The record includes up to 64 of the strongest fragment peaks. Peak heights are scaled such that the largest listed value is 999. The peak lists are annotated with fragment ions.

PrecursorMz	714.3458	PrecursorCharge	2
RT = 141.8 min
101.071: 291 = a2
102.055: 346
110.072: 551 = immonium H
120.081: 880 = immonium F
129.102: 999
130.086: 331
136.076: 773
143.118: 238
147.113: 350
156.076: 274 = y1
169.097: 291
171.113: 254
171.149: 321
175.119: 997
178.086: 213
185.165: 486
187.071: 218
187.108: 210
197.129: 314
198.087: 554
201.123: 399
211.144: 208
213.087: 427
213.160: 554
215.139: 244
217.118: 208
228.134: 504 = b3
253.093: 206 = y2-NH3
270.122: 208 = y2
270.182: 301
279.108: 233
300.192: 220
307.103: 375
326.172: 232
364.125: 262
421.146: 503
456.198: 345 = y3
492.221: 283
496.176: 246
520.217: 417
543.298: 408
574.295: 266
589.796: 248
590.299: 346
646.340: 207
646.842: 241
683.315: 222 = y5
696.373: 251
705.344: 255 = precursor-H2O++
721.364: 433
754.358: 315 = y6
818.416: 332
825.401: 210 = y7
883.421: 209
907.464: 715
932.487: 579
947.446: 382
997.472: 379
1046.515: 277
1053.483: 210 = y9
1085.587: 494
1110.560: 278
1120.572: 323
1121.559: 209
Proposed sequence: AGVFNNAAQVWNH
Confidence in the match: fairly high, 95%
Molecular formula: C64H90N20O18; Mass error: +2.0 ppm; Explained intensity: 19%; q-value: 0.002; Cleavage: one end was not made by the enzyme; Stretches of unproven order: A1-V3, Q9-V10

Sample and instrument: The protease used was trypsin. Spectra were acquired by HCD fragmentation; the instrument was Q Exactive.